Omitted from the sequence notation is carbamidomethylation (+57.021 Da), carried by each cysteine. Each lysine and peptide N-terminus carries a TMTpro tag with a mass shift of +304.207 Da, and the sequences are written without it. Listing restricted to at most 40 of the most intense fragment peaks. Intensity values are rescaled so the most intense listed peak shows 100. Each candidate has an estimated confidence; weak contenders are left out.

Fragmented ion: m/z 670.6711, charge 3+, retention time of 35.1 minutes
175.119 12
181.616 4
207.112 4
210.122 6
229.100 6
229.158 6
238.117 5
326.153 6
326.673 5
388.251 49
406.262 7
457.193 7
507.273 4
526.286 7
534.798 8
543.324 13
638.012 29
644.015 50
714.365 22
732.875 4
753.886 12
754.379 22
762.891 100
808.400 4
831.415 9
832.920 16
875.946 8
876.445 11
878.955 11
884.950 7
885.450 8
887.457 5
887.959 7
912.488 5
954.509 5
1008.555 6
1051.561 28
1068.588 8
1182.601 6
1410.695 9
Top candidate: T[Phospho]PPMMPGSQRPLSAR (confidence 0.90)
Modified residues: phosphorylation on T1
Calculated monoisotopic mass: 2008.9912 Da
Error: +0.1 ppm
Backbone bonds with an ion: 5 of 14
Protein: Erbin (ERBIN, Q96RT1)
Protein positions: 1116-1130
Protein's organism: Homo sapiens
Observed mass: 2008.991 Da
Residues the ladder does not order: P3-M5, P6-R10, P11-A14
Identified fragments: {"y1": 175.119, "y5": 543.324, "y10": 1068.588, "y10^2": 534.798, "y13^2": 714.365, "y14^2": 762.891, "y9-NH3": 954.509, "y10-NH3": 1051.561, "y10-NH3^2": 526.286, "y11-NH3": 1182.601, "y13-NH3": 1410.695, "y14-H2O^2": 753.886, "y14-NH3^2": 754.379, "prec-H3PO4^3": 638.012, "internal PM": 229.100, "internal PPM": 326.153, "internal PPMM": 457.193}

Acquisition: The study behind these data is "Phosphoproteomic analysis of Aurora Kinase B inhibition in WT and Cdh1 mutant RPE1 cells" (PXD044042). Sample origin: Homo sapiens. The study asks how inhibition of Aurora kinase B with barasertib changes protein phosphorylation in wild-type and Cdh1 mutant RPE1 cells. Conditions were multiplexed with TMT16 labelling, and phosphopeptides were enriched and analysed; both runs hold the pooled labelled mix. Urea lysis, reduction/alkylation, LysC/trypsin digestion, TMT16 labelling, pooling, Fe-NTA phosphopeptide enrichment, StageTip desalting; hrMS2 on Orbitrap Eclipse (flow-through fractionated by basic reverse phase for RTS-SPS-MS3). The sample: strain: RPE1; material: cells; tmt mix: wild type and Cdh1 mutant, barasertib and untreated. For digestion, trypsin was used. Fragmentation: HCD; instrument: Orbitrap Eclipse.